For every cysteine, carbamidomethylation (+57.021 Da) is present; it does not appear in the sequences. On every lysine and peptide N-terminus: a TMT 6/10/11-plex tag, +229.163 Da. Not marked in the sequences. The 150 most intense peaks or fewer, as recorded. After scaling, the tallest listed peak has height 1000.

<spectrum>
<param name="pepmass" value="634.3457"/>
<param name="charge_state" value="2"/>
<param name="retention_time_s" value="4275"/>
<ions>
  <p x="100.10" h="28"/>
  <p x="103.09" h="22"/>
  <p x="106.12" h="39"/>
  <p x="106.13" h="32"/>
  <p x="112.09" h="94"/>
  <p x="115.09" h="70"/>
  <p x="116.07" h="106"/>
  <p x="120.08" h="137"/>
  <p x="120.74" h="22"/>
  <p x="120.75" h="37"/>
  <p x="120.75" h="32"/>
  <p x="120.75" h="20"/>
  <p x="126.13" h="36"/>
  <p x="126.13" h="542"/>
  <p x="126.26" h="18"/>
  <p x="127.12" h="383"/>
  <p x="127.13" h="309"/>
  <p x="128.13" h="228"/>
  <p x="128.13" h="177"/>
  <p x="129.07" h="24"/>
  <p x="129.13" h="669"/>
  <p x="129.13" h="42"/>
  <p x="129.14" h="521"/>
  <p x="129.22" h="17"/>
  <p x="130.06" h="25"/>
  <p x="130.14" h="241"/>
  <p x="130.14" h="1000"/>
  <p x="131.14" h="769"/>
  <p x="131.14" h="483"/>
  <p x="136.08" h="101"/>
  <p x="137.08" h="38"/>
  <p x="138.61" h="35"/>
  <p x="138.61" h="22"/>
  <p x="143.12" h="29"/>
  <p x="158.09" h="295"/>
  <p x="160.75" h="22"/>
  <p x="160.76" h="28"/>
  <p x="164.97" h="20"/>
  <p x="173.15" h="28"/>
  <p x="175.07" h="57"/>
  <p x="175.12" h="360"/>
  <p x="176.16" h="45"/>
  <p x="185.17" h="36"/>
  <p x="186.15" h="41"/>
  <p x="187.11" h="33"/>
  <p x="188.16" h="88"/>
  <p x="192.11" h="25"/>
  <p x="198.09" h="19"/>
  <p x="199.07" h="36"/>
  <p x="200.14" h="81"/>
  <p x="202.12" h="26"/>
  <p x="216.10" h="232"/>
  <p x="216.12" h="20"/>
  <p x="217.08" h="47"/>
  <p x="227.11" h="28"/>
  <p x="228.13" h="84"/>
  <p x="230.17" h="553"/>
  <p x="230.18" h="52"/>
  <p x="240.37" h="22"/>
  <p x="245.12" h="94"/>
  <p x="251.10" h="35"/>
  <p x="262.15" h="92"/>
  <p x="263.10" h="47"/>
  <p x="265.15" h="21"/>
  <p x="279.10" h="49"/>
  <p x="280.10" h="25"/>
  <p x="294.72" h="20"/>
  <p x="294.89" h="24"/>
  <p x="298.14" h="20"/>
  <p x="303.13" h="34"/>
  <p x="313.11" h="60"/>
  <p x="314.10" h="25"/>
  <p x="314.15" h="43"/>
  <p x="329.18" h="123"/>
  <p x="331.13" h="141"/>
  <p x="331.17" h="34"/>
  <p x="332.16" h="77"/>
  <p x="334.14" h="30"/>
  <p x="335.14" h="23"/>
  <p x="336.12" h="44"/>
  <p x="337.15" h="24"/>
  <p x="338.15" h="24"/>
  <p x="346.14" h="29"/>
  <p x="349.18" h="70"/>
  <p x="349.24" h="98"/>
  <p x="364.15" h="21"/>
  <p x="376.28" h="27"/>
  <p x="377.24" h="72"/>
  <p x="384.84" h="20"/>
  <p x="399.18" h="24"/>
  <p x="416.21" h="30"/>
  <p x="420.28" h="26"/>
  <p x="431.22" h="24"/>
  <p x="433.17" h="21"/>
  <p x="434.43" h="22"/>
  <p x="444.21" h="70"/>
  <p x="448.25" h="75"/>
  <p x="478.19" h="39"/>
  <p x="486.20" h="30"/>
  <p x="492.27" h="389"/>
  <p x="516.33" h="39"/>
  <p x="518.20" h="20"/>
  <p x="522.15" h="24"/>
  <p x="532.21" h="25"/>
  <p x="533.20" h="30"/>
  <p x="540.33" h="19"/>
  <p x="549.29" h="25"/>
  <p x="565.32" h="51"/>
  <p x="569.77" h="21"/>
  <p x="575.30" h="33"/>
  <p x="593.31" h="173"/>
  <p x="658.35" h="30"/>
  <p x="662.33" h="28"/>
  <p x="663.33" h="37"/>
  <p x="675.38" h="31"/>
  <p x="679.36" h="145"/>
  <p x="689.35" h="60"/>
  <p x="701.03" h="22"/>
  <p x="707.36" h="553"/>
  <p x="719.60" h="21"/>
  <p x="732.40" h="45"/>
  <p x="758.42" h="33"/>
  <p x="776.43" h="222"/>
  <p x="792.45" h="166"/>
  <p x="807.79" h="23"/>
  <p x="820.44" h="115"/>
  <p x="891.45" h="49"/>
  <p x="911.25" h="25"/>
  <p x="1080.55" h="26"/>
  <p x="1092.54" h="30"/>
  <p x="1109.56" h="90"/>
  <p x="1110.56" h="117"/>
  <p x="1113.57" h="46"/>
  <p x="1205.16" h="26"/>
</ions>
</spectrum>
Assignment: FDTNLVSSR
Confidence: secure
Modifications: only the fixed ones
Intensity explained: 80%
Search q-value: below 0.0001
Organism: Drosophila melanogaster
Order not shown by the fragments: none
Labelled peaks:
112.09,Imm-R-NH3
120.08,Imm-F
126.13,reporter
126.13,reporter
127.12,reporter
127.13,reporter
128.13,reporter
128.13,reporter
129.13,reporter
129.13,reporter
129.14,reporter
130.14,reporter
130.14,reporter
131.14,reporter
131.14,reporter
158.09,y1-NH3
175.07,int(SS)
175.12,y1
187.11,int(VS)
198.09,int(TN-H2O)
199.07,int(DT-H2O)
200.14,int(NL-CO)
216.10,int(TN)
216.12,y4-NH3(2+)
217.08,int(DT)
228.13,int(NL)
230.17,intact tag
245.12,y2-NH3
262.15,y2
313.11,int(DTN-H2O)
329.18,int(TNL)
331.13,int(DTN)
331.17,y3-H2O
332.16,y3-NH3
349.18,y3
349.24,a1
377.24,b1
431.22,y4-NH3
444.21,int(DTNL)
448.25,y4
492.27,b2
565.32,a3
575.30,b3-H2O
593.31,b3
658.35,y6-NH3
675.38,y6
679.36,a4
689.35,b4-H2O
707.36,b4
758.42,y7-H2O
776.43,y7
792.45,a5
820.44,b5
891.45,y8

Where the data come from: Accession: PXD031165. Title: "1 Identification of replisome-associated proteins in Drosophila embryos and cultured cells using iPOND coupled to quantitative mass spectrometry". The sample analysed here came from Drosophila melanogaster. Experimental condition: material: whole embryos; time: 3-5 h after egg laying (post-MZT); extract: iPOND streptavidin pull-down of EdU-labelled nascent chromatin; multiplexed conditions: EdU pulse and thymidine chase replicates. Digest: trypsin. Method used for fragmentation: HCD.